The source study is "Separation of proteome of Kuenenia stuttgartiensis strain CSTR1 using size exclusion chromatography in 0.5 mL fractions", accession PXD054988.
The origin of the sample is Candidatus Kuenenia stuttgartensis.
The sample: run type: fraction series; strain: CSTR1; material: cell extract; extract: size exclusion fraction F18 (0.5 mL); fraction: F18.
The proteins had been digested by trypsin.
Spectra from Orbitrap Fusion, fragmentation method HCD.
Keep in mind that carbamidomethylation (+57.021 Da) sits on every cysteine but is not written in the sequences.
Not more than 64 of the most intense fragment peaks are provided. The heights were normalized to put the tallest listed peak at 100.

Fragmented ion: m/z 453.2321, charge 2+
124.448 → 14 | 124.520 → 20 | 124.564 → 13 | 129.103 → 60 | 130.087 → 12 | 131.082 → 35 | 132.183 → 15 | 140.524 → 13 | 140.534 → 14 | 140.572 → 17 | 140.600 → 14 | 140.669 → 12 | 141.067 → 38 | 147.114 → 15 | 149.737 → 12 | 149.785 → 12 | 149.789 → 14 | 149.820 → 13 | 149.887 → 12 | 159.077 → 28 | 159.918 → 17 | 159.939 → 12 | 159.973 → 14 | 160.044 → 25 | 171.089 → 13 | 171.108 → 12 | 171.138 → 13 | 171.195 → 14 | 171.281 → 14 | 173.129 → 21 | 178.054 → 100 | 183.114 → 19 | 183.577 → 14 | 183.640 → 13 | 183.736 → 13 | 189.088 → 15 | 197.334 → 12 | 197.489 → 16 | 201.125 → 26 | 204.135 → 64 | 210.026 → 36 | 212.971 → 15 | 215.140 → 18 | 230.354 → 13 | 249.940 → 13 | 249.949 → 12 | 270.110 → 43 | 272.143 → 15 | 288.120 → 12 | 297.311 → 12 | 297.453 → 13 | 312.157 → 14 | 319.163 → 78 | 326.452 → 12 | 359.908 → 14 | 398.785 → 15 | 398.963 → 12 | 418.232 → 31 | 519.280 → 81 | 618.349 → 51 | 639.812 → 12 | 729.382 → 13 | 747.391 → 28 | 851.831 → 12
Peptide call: GTEVTVDGK
Chance of being right: 99%
Molecular formula: C37H64N10O16 | Calculated mass: 904.4502 Da | Explained intensity: 42% | Protein: Co-chaperonin GroES (groES, Q1PY42) | Location: 73-81 | Protein's organism: Kuenenia stuttgartiensis | Residues whose order the peaks leave open: G1-T2
Fragment assignments: y1-18 129.103, y1-17 130.087, a2 131.082, b2-18 141.067, y1 147.114, b2 159.077, y2 204.135, b3-18 270.110, b3 288.120, y3 319.163, y4 418.232, y5 519.280, y6 618.349, y7-18 729.382, y7 747.391